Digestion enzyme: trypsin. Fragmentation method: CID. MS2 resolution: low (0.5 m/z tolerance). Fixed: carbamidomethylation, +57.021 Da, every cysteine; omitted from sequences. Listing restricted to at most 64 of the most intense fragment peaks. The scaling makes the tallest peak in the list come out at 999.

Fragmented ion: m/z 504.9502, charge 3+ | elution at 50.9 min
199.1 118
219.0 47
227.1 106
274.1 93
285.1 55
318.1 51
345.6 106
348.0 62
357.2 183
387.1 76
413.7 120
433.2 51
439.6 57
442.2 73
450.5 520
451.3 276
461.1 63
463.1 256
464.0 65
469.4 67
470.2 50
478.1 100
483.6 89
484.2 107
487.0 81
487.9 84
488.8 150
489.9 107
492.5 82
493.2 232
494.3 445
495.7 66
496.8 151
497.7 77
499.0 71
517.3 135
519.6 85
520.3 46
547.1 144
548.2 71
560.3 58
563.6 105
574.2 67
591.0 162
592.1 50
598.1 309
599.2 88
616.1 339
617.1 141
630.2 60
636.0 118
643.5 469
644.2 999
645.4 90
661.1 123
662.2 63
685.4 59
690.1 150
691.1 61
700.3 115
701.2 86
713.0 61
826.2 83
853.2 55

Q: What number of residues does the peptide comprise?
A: The peptide has 13 residues.

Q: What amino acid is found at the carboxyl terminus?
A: Arginine, R.

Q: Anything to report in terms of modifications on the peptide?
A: None.

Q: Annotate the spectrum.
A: y2 +VR = 274.1, y4 +CI = 547.1, y11++ = 644.2, b2 +II = 227.1, b9++ = 484.2, y12++ or y6-NH3 = 700.3

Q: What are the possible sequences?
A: {"IIFHPSTGLCIVR": "95%"}

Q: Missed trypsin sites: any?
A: No, none.

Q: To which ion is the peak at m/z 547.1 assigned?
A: Peak m/z 547.1 -> y4: the last 4 residues (CIVR), charge 1+.